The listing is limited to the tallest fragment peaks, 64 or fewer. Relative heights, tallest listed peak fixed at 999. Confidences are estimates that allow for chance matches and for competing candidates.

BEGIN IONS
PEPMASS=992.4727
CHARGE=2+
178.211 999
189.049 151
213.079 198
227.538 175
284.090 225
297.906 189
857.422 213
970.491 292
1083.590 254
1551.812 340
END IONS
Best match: EGDMPLEELLALYGYDR
Confidence: fairly confident, 90%
Mods: none; Molecular formula: C88H134N20O30S; Monoisotopic mass: 1982.9295 Da; Intensity explained: 44%; Bonds covered: 4 of 16; Protein: Mesoderm induction early response protein 1 (LOC113497280, A0A7E5VWS5); Location: 67-83; Protein's organism: Trichoplusia ni; Neutral mass: 1982.931 Da; Residues the ladder does not order: E1-M4, P5-E8, A11-R17
Peak labels: 857.42 is y7, 970.49 is y8, 1083.59 is y9, 1551.81 is y13, 284.09 is b3-H2O

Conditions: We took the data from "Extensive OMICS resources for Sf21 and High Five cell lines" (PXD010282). The study's record names Spodoptera frugiperda and Trichoplusia ni. The sample: strain: High Five; material: cells; extract: tryptic peptides, high pH reversed-phase prefractionated; method: MaxQuant Andromeda peak list, HCD FTMS. Proteins were cut into peptides with trypsin. Peaks come from MaxQuant's processed lists, in which most multiply charged fragments are given as 1+.